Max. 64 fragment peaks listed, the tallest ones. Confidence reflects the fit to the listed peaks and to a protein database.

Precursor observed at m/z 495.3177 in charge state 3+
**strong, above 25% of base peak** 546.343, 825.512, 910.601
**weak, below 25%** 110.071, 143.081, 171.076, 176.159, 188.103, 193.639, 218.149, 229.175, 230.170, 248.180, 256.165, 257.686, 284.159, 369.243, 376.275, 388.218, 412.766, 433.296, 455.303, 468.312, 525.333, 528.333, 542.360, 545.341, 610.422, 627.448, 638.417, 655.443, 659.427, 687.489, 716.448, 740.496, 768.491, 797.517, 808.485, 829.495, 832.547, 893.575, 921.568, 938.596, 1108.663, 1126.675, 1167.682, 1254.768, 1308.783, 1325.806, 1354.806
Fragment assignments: 143.081: internal-P[+15.9949]G-28; 171.076: internal-P[+15.9949]G; 193.639: b_1^2; 230.170: tag ion; 284.159: internal-GIP[+15.9949]; 376.275: y_1; 433.296: y_2; 468.312: b_2-17; 525.333: b_3-17; 528.333: y_3-18; 542.360: b_3; 546.343: y_3; 627.448: a_4; 638.417: b_4-17; 655.443: b_4; 659.427: y_4; 716.448: y_5; 740.496: a_5; 768.491: b_5; 797.517: a_6; 808.485: b_6-17; 825.512: b_6; 829.495: y_6; 910.601: a_7; 921.568: b_7-17; 938.596: b_7; 1108.663: b_9
Suggested sequence: [+229.1629]-RVGIP[+15.9949]GLP[+15.9949]GK[+229.1629] (confidence 90%)
Modified residues: a TMT 6/10/11-plex tag on the N-terminus, oxidation on P5, oxidation on P8 and a TMT 6/10/11-plex tag on K10 | Bond coverage: 8 of 9 | Protein: Fibrillar collagen NC1 domain-containing protein (NEMVEDRAFT_v1g205652, A7S288) | Position in protein: 144-153 | Precursor neutral mass: 1482.931 Da

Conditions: Sample: Nematostella vectensis. The study defines the extracellular matrix proteome (matrisome) of the sea anemone Nematostella vectensis and how it changes across life stages. Decellularized mesoglea from planula larvae (3 dpf), primary polyps (10 dpf) and adults was analysed in biological triplicates by TMT9plex quantitative proteomics with high pH fractionation. Enzyme used for proteolysis: trypsin. What were the spectra measured on? Q Exactive.